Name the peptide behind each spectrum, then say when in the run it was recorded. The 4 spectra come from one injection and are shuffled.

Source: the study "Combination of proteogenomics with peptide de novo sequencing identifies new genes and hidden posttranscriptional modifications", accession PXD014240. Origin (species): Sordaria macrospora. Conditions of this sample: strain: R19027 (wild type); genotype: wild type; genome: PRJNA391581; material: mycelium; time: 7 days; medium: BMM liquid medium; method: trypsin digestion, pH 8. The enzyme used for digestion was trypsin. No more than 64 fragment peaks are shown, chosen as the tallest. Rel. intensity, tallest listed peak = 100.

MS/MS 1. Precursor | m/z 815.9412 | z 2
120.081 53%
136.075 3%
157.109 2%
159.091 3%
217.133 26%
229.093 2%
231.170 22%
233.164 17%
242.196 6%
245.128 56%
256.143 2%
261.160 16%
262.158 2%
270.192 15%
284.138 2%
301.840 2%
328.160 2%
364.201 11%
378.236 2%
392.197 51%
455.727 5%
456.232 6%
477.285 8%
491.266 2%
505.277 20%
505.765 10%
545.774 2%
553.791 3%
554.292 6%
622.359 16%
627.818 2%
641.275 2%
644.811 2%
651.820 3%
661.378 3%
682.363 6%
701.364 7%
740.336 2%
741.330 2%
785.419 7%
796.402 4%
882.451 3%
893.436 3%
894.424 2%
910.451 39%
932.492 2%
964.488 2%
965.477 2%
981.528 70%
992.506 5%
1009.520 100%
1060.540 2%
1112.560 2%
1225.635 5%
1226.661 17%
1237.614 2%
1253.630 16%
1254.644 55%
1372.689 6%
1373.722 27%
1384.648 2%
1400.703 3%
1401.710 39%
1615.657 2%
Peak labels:
y2	231.170
y3	378.236
y5	622.359
b2	270.192
b5	682.363
b6	796.402
b7	910.451
b7^2	455.727
b8	1009.520
b9^2	553.791
b10	1253.630
b11	1400.703
y8-NH3	932.492
y9-H2O	1060.540
a2	242.196
a7	882.451
a8	981.528
a10	1225.635
int NNV	328.160
int PFF	392.197
int VPFF	491.266
int PFFL	505.277
int PWENNV	740.336
imm F	120.081
imm W	159.091
Putative IDs:
1. RIPWENNVPFFLV: 0.99
RT (min): 98.5

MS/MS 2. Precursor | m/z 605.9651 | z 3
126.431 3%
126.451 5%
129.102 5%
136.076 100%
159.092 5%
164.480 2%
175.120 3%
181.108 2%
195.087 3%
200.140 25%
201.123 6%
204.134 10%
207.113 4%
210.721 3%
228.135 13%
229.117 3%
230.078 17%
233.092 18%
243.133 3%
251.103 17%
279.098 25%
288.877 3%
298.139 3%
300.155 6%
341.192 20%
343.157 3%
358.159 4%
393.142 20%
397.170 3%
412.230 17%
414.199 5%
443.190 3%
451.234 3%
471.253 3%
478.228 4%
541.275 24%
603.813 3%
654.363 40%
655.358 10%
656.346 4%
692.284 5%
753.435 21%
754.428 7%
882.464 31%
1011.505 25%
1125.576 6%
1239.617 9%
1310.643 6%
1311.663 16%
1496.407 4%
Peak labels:
y2	204.134
y3	341.192
y4	412.230
y5	541.275
y6	654.363
y7	753.435
y8	882.464
y9	1011.505
y11	1239.617
y12	1310.643
b2	279.098
b3	393.142
b6	692.284
y1-H2O	129.102
a2	251.103
int HG	195.087
int NI-CO	200.140
int DL-CO	201.123
int NI	228.135
int DL	229.117
int N[Deamidated]N	230.078
int LE	243.133
int IAD	300.155
int DLE	358.159
int N[Deamidated]NIA	414.199
imm Y	136.076
Putative IDs:
1. YN[Deamidated]NIADLEEVLEAHGK: 0.95
RT (min): 68.7

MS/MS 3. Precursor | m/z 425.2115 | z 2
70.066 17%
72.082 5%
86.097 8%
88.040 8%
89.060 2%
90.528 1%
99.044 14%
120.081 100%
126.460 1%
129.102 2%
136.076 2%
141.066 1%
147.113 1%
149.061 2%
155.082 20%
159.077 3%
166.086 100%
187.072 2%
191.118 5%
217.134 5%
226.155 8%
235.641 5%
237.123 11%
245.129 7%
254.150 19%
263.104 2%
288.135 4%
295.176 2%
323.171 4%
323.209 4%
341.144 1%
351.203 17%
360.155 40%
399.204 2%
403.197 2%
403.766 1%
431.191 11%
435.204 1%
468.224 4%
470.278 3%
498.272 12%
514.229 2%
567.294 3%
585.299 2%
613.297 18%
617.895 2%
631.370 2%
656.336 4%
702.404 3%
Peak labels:
y1	166.086
y2	237.123
b2	155.082
b3	254.150
b4	351.203
b5	498.272
b6	613.297
a3	226.155
a4	323.209
a5	470.278
a6	585.299
int DA-CO	159.077
int DA	187.072
int PF-CO	217.134
int PF	245.129
int FD	263.104
int PFD	360.155
int PFDA	431.191
imm P	70.066
imm V	72.082
imm D	88.040
imm F	120.081
Putative IDs:
1. PGVPFDAF: 0.98
RT (min): 75.6

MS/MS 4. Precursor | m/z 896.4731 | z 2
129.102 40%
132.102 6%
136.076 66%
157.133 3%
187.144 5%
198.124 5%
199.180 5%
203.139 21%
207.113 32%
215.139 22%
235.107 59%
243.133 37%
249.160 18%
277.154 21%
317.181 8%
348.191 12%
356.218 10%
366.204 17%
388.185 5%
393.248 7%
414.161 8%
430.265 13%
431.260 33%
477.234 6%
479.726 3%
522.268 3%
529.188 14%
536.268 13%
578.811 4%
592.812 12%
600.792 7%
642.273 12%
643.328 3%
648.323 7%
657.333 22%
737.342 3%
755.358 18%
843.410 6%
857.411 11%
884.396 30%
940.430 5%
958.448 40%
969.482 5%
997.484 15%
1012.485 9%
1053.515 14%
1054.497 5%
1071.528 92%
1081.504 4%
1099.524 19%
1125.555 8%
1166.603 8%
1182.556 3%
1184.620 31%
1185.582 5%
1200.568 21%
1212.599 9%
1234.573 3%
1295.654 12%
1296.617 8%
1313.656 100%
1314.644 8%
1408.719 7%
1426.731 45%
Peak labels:
y1	132.102
y2	203.139
y3	366.204
b2	215.139
b4	430.265
b9	958.448
b9^2	479.726
b10	1071.528
b10^2	536.268
b11	1184.620
b11^2	592.812
b12	1313.656
b12^2	657.333
b13	1426.731
y3-H2O	348.191
b9-H2O	940.430
b10-H2O	1053.515
b10-NH3	1054.497
b11-H2O	1166.603
b12-H2O	1295.654
b12-NH3	1296.617
b12-H2O^2	648.323
b13-H2O	1408.719
a2	187.144
int YA-CO	207.113
int YA	235.107
int LE	243.133
int IY-CO	249.160
int IY	277.154
int TSK	317.181
int LLE	356.218
int PSND	414.161
int EIYA	477.234
int PSNDD	529.188
int PSNDDL	642.273
imm Y	136.076
Putative IDs:
1. LTSKPSNDDLLEIYAL: 0.99
RT (min): 77.4